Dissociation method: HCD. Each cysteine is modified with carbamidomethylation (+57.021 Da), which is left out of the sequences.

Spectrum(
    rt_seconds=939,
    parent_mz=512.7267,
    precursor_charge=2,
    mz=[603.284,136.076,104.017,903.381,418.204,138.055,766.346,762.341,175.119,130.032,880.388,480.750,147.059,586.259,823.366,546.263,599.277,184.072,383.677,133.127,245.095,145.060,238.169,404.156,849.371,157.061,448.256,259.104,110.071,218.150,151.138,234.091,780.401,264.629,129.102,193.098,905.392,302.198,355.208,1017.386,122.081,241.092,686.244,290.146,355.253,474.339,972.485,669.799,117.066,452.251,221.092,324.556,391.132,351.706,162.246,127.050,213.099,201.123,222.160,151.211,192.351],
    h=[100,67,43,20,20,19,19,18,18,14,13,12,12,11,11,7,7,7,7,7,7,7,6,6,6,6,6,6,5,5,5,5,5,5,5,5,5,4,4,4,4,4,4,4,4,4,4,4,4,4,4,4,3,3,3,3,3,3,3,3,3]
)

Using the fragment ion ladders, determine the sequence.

The precursor, m/z 512.7267 with charge state 2+, has neutral mass 1023.439 Da.

y ions: C-terminus first, starting mass water plus a proton (19.018):
y1 175.119: +156.101 = R
y2 290.146: +115.027 = D
y3 418.204: +128.058 = Q
y4 546.263: +128.059 = Q
y5 603.284: +57.021 = G
y6 766.346: +163.062 = Y
y7 823.366: +57.020 = G
y8 880.388: +57.022 = G
From: last y ion; to: whole peptide (MH+); difference: 144.06 = perhaps G + S (order unknown)

b ladder from the N-terminus, baseline proton = 1.007:
b2 145.060: +144.053 = perhaps G + S (order unknown)
b 259.104: +114.044 = tentatively N, or G + G

Partial sequence: <gap 144.053>GGYGQQDR.

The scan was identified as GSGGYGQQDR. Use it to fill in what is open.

GS weighs 144.053, for the gap of 144.053.
The peptide's calculated mass is 1023.437 Da.

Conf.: 99%
Assigned peaks:
y5: 603.284
imm. Y: 136.076
y3: 418.204
y6: 766.346
y1: 175.119
y8: 880.388
y5-NH3: 586.259
y7: 823.366
y4: 546.263
b3-H2O: 184.072
y6++: 383.677
b2: 145.060
b5-H2O: 404.156
b4: 259.104
internal GY-CO: 193.098
b4-H2O: 241.092
y2: 290.146
a2: 117.066
internal GY: 221.092
b2-H2O: 127.050